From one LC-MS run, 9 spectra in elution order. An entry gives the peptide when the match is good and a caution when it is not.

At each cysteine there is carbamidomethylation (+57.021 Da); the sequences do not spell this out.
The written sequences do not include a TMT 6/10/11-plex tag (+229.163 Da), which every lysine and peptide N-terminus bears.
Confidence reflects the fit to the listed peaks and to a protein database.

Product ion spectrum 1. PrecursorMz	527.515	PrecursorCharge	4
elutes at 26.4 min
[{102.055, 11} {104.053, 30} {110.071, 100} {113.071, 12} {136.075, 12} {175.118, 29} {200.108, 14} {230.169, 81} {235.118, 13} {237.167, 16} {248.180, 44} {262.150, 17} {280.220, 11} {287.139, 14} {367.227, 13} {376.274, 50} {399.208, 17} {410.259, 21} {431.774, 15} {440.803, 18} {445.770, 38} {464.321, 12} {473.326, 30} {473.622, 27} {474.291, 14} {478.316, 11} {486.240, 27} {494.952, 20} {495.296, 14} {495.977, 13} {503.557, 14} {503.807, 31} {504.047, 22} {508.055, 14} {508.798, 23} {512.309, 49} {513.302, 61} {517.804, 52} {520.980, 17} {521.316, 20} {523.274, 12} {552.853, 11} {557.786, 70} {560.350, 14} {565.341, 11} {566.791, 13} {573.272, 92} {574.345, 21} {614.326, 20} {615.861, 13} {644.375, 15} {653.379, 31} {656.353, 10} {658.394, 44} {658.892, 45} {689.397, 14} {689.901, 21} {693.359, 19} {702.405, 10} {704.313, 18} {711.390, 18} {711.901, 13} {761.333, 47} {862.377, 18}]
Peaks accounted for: y1 (175.118), y2 (262.150), y3 (399.208), y3^2+ (200.108), y4 (486.240), y5 (573.272), y5^2+ (287.139), y6 (704.313), y7 (761.333), y8 (862.377), b5^2+ (523.274), b6^2+ (566.791), b3-H3PO4^2+ (410.259), b5-H3PO4^2+ (474.291), b6-H3PO4^2+ (517.804), b6-H2O^2+ (557.786), b7-H3PO4^2+ (574.345), b7-H2O^2+ (614.326), b9-H3PO4^2+ (653.379), b9-H2O^2+ (693.359), M immonium (104.053), H immonium (110.071), Y immonium (136.075), intact tag (230.169)
Peptide: KYS(+79.97)AGSLTGMSSHSR
ID confidence: 0.99
Matched intensity: 48%
Cleavages seen: 10 of 14

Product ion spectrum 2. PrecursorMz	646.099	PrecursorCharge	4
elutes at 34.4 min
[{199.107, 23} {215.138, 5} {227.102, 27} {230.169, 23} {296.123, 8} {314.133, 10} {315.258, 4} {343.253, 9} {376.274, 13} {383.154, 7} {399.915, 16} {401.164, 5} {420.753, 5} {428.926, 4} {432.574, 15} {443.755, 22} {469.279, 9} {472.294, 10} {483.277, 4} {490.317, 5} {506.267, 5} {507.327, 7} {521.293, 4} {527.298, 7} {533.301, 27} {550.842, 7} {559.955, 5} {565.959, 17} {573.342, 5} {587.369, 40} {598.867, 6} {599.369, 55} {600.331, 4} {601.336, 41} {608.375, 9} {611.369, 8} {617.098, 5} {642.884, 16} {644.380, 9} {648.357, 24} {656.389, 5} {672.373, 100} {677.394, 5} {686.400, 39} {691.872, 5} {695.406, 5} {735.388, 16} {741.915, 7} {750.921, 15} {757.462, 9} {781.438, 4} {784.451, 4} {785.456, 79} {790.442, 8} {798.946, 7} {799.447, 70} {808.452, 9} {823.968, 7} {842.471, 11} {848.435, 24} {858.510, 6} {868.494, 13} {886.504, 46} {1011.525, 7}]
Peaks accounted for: y1 (376.274), y2 (490.317), y3 (587.369), y7^2+ (648.357), y7^3+ (432.574), y8^2+ (691.872), y9^2+ (735.388), y11^2+ (848.435), y11^3+ (565.959), b1 (343.253), b2 (472.294), b3 (601.336), b4 (672.373), b5 (785.456), b6 (886.504), y4-H3PO4 (656.389), y5-H3PO4^2+ (507.327), y6-H3PO4^2+ (550.842), y7-H3PO4^2+ (599.369), y8-H3PO4^2+ (642.884), y9-H3PO4^2+ (686.400), y10-H3PO4^2+ (750.921), y11-H3PO4^2+ (799.447), b6-H2O (868.494), a1 (315.258), a3 (573.342), a4 (644.380), a5 (757.462), a6 (858.510), int. TP (199.107), int. LT (215.138), int. PE (227.102), int. PES-H2O (296.123), int. PES (314.133), int. PESS (401.164), intact tag (230.169)
Peptide: IEEALTPESSPSKS(+79.97)PNK
ID confidence: 0.98
Matched intensity: 78%
Cleavages seen: 12 of 16

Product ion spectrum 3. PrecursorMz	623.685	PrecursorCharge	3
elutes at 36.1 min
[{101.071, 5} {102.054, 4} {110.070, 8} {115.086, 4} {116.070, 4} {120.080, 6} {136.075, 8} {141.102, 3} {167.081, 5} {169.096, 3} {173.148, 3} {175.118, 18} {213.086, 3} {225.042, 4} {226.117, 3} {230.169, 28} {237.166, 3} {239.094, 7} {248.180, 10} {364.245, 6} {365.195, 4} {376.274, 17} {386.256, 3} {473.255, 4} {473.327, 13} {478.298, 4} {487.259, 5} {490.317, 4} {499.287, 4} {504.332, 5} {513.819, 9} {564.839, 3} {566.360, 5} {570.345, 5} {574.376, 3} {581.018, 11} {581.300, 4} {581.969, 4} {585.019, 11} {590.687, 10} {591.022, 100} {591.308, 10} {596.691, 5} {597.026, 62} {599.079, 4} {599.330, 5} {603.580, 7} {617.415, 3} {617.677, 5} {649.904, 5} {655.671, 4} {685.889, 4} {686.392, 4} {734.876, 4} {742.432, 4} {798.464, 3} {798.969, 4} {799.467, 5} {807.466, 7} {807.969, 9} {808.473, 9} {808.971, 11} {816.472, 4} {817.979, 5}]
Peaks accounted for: y1 (175.118), y9^2+ (649.904), b9^2+ (734.876), b3-H3PO4 (473.255), b7-H3PO4^2+ (564.839), b9-H3PO4^2+ (685.889), b10-H3PO4^2+ (742.432), b11-H3PO4^2+ (798.969), precursor-H3PO4^3+ (591.022), precursor-H2O^3+ (617.677), Q immonium (101.071), intact tag (230.169), b9-H3PO4^2+ isotope (686.392), b11-H3PO4^2+ isotope (799.467)
Peptide: SSS(+79.97)KQGLQNLLR
ID confidence: 0.35
Not ruled out: S(+79.97)SSKQGLQNLLR (prob. 0.30); SS(+79.97)SKQGLQNLLR (prob. 0.20)

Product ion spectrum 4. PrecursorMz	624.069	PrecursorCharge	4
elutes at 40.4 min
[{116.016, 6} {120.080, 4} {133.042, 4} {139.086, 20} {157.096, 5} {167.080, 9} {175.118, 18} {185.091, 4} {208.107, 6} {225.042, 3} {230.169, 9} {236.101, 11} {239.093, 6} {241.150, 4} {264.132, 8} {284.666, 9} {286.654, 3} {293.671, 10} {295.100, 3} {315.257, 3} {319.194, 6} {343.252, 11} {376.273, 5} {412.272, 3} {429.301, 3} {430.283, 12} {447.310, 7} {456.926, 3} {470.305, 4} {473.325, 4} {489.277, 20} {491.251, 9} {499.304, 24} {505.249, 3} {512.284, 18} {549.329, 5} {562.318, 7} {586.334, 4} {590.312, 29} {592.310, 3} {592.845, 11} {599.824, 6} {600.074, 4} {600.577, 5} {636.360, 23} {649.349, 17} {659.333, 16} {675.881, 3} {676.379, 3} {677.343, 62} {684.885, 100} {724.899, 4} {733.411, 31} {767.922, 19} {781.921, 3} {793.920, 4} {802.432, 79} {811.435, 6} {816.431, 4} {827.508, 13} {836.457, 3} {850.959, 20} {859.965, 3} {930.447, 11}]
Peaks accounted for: y1 (175.118), y4 (470.305), y7 (827.508), y10^2+ (549.329), y11^2+ (592.845), y12^2+ (636.360), y13^2+ (684.885), y13^3+ (456.926), y14^2+ (733.411), y14^3+ (489.277), b1 (343.252), b2 (430.283), b3 (590.312), b4 (677.343), y13-H2O^2+ (675.881), y13-NH3^2+ (676.379), y14-NH3^2+ (724.899), y15-H3PO4^2+ (767.922), y16-H3PO4^2+ (811.435), y17-H3PO4^2+ (859.965), b2-H2O (412.272), b4-H2O (659.333), b7-H3PO4 (930.447), a1 (315.257), a3 (562.318), a4 (649.349), int. SP-CO (157.096), int. SP-H2O (167.080), int. SP (185.091), F immonium (120.080), C(cam) immonium (133.042), intact tag (230.169)
Peptide: ISCSPSS(+79.97)PPSSGGRPLFPVVR
ID confidence: 0.95
Matched intensity: 61%
Cleavages seen: 12 of 20

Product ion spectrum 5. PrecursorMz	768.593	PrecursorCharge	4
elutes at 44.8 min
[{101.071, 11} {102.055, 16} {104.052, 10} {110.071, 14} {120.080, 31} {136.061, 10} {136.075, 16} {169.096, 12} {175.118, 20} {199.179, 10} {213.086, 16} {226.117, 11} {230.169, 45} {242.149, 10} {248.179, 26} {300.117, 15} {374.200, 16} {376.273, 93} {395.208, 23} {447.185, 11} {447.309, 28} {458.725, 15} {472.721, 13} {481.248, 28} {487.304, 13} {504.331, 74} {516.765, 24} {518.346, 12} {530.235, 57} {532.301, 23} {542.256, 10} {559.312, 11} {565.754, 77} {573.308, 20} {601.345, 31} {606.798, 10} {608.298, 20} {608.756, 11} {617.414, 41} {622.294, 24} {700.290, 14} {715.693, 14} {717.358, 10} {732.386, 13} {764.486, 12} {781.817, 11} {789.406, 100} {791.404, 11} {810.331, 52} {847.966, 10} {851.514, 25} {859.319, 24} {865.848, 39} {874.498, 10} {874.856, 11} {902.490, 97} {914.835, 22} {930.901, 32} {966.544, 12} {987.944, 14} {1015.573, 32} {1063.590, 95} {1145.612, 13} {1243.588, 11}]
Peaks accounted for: y1 (175.118), y5 (717.358), b4 (601.345), b5 (732.386), b6 (789.406), b7 (902.490), b8 (1015.573), y10-H3PO4^2+ (608.756), y14-H3PO4^2+ (859.319), a7 (874.498), Q immonium (101.071), E immonium (102.055), M immonium (104.052), Y immonium (136.075), intact tag (230.169)
Peptide: VQSGMGLILQGYNS(+79.97)GS(+79.97)EEDEERQR
ID confidence: 0.70
Not ruled out: VQSGMGLILQGY(+79.97)NSGS(+79.97)EEDEERQR (prob. 0.20)

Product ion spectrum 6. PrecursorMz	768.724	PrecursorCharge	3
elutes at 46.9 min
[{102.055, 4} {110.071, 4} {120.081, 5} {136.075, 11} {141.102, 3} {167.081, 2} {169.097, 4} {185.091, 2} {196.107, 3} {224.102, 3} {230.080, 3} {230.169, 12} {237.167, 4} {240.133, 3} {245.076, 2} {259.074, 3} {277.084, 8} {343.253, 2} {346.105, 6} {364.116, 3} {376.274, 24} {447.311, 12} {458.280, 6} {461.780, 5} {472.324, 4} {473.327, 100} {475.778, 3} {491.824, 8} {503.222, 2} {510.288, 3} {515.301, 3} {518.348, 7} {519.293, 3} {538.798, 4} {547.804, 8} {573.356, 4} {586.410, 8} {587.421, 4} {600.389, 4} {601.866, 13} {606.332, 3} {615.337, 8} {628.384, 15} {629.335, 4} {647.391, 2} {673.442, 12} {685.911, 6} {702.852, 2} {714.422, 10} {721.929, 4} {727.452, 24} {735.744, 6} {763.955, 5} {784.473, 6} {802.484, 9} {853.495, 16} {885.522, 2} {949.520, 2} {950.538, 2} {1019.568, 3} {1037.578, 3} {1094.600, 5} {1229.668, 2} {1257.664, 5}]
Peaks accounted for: y1 (376.274), y2 (473.327), y2^2+ (237.167), y3 (586.410), y4 (673.442), y5 (802.484), y6 (949.520), b1 (343.253), b2 (458.280), b3 (515.301), b4 (628.384), b5 (727.452), b6 (784.473), y6-CH4SO (885.522), b7-H3PO4 (853.495), b8-H3PO4 (950.538), b9-H3PO4 (1037.578), b10-H3PO4 (1094.600), b11-H3PO4 (1257.664), a4 (600.389), int. PS-H2O (167.081), int. PS (185.091), int. M(+15.99)E-H2O (259.074), int. M(+15.99)E (277.084), int. M(+15.99)ES-H2O (346.105), int. M(+15.99)ES (364.116), E immonium (102.055), Y immonium (136.075), intact tag (230.169)
Peptide: LDGLVGS(+79.97)PSGYM(+15.99)ESLPK
ID confidence: 0.98
Matched intensity: 65%
Cleavages seen: 12 of 16

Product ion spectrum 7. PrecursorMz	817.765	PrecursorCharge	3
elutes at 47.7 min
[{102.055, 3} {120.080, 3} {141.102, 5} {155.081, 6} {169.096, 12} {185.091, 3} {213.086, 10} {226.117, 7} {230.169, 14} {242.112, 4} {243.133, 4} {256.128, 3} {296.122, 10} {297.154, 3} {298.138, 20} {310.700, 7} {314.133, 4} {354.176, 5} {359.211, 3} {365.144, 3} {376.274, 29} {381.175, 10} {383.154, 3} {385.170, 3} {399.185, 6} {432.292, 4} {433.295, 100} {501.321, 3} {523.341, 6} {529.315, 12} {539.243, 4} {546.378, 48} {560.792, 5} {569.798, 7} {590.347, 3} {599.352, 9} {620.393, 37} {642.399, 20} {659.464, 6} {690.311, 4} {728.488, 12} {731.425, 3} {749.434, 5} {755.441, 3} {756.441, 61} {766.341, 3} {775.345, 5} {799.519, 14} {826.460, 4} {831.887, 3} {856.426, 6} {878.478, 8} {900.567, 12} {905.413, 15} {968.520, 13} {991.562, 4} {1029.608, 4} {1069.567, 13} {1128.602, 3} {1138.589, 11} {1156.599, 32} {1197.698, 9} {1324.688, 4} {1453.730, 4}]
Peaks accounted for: y1 (376.274), y2 (433.295), y3 (546.378), y4 (659.464), y5 (826.460), b1 (359.211), b3 (529.315), b4 (642.399), b5 (756.441), b7 (968.520), b8 (1069.567), b9 (1156.599), b11 (1324.688), b12 (1453.730), y5-H3PO4 (728.488), y6-H3PO4 (799.519), y7-H3PO4 (900.567), y8-H3PO4 (1029.608), y10-H3PO4 (1197.698), y10-H3PO4^2+ (599.352), b9-H2O (1138.589), a3 (501.321), a9 (1128.602), int. PA-CO (141.102), int. PA (169.096), int. SP (185.091), int. PD (213.086), int. SPA (256.128), int. PDT-H2O (296.122), int. PAE (298.138), int. PDT (314.133), int. SPAE (385.170), int. PAET (399.185), E immonium (102.055), intact tag (230.169)
Peptide: EGLLNPDTSPAETAS(+79.97)LLGK
ID confidence: 0.99
Matched intensity: 74%
Cleavages seen: 14 of 18

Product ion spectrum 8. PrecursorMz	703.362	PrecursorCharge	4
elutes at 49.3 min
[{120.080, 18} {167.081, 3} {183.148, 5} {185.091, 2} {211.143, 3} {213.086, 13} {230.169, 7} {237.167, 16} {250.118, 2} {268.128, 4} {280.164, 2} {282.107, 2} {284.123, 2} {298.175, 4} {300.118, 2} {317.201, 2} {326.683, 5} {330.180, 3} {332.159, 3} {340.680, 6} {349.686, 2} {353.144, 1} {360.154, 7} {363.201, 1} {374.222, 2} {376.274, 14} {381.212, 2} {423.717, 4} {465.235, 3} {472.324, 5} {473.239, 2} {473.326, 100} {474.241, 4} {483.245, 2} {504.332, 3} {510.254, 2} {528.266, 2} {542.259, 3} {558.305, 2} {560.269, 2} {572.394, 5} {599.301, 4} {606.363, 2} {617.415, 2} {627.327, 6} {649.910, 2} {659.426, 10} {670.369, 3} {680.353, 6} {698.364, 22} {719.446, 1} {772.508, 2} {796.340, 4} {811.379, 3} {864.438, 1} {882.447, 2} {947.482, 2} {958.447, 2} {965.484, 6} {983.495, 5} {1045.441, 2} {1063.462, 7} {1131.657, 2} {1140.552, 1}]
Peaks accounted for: y1 (376.274), y2 (473.326), y2^2+ (237.167), y3 (572.394), y4 (659.426), y5 (772.508), y8 (1131.657), b1 (317.201), b2 (374.222), b4 (558.305), b6 (796.340), b5-H3PO4 (627.327), b6-H3PO4 (698.364), b8-H3PO4 (882.447), b9-H3PO4 (983.495), b9-H2O (1063.462), int. PS-H2O (167.081), int. PL-CO (183.148), int. PS (185.091), int. PL (211.143), int. PD (213.086), int. PLS-H2O (280.164), int. APD (284.123), int. PLS (298.175), int. PDF (360.154), int. PDFL (473.239), int. PLSTE (528.266), int. PDFLS (560.269), int. PLSTEA (599.301), F immonium (120.080), intact tag (230.169)
Peptide: SGPSS(+79.97)APSTPLSTEAPDFLSVPK
ID confidence: 0.95
Matched intensity: 76%
Cleavages seen: 10 of 22

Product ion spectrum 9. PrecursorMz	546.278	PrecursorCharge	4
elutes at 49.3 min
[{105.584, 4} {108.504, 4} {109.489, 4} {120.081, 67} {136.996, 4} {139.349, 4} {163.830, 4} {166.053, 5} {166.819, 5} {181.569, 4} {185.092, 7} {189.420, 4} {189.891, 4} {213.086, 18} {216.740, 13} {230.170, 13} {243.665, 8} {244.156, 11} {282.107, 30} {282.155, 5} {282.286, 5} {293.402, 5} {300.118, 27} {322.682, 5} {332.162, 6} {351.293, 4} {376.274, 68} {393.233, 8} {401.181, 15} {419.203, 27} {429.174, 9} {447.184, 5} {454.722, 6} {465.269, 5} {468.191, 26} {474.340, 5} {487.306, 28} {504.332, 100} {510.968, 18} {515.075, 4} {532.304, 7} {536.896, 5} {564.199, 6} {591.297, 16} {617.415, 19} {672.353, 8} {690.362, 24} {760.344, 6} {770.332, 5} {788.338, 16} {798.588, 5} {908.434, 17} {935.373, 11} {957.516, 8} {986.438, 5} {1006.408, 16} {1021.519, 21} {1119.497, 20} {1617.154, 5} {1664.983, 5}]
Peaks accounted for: y1 (376.274), y2 (504.332), y3 (617.415), y7^2+ (532.304), b1 (393.233), b4 (788.338), b5 (935.373), b6 (1006.408), b7 (1119.497), y2-NH3 (487.306), y2-NH3^2+ (244.156), b3-H3PO4 (591.297), b4-H3PO4 (690.362), b4-H2O (770.332), b6-H3PO4 (908.434), b7-H3PO4 (1021.519), a4 (760.344), int. PD-CO (185.092), int. PD (213.086), int. PDS-H2O (282.107), int. PDS (300.118), int. M(+15.99)AL (332.162), int. PDSF (447.184), F immonium (120.081), intact tag (230.170)
Peptide: YS(+79.97)EVM(+15.99)ALPDSFIQK
ID confidence: 0.99
Matched intensity: 69%
Cleavages seen: 8 of 13

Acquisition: The biological source of the sample is Danio rerio. The sample: material: liver; extract: IMAC phosphopeptide enrichment; tmt mix: wild type and elovl6 knockout livers. Digest: trypsin. Instrument: Q Exactive Plus (fragmentation by HCD).